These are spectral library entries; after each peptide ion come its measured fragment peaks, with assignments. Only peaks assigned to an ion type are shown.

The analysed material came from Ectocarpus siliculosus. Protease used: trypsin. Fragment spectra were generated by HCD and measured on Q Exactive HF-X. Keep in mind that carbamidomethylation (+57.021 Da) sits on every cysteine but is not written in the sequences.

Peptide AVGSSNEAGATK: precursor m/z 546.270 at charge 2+
84.082 5 imm(K-17)
117.066 1 int GS-28
129.103 8 y1-18
130.086 2 y1-17
143.118 100 a2
145.061 3 int GS
147.113 6 y1
157.097 2 int VG
171.113 39 b2
228.134 7 b3
244.093 1 int NE
248.161 5 y2
287.172 1 a4
297.158 1 b4-18
315.167 1 b4
319.199 3 y3
376.219 9 y4
380.185 2 y8-18^2
389.193 1 y8^2
447.256 9 y5
452.211 4 y10-18^2
501.744 2 y11-18^2
510.754 1 y11^2
537.261 2 p-18^2
576.300 3 y6
690.343 6 y7
777.373 10 y8
864.406 6 y9
903.420 6 y10-18
904.410 2 y10-17
921.427 56 y10
P(correct): 0.99

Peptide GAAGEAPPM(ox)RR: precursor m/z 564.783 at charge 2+
84.045 2 imm(E-18)
101.071 3 a2
102.055 3 imm(E)
112.087 3 imm(R-17)
129.066 3 b2
175.120 10 y1
200.103 4 b3
257.125 2 b4
336.686 3 y5^2
340.203 4 y6-64^2
372.200 7 y6^2
386.166 2 b5
429.210 2 a6
457.207 2 b6
500.745 2 y9^2
532.784 100 p-64^2
555.780 5 p-18^2
655.339 4 y5-17
P(correct): 0.98

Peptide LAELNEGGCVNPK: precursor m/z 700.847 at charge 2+
102.056 13 imm(E)
129.103 36 y1-18
133.043 12 imm(C(cam))
147.113 25 y1
157.134 48 a2
185.129 100 b2
244.166 59 y2
314.171 88 b3
341.181 11 y3-17
358.210 31 y3
731.353 75 y7
860.393 38 y8
974.436 71 y9
1087.522 32 y10
1216.558 12 y11
P(correct): 0.99